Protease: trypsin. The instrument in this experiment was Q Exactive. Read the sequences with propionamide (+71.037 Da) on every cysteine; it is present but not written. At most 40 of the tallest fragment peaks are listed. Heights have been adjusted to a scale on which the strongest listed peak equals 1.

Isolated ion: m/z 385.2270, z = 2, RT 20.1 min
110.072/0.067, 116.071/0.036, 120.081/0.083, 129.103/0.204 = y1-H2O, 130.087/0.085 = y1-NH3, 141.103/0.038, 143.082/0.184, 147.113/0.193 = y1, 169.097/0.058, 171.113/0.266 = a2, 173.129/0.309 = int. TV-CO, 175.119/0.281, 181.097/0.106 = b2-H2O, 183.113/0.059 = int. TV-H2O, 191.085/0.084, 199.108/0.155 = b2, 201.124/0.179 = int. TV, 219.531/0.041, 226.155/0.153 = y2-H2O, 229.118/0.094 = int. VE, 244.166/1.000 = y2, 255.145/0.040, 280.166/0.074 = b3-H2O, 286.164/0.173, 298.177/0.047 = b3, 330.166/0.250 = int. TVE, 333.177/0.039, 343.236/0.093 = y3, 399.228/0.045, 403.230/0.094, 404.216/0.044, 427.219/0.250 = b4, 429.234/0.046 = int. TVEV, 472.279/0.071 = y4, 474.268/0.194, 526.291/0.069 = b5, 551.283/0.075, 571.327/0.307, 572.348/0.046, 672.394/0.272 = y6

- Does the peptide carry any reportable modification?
  Nope.

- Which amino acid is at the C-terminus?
  K (lysine).

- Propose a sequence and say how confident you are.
  PTVEVPK 0.99

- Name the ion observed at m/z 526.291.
  The peak at m/z 526.291 is assigned to b5, which represents the first 5 residues (PTVEV), charge 1+.

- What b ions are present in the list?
  b2, b3, b4 and b5.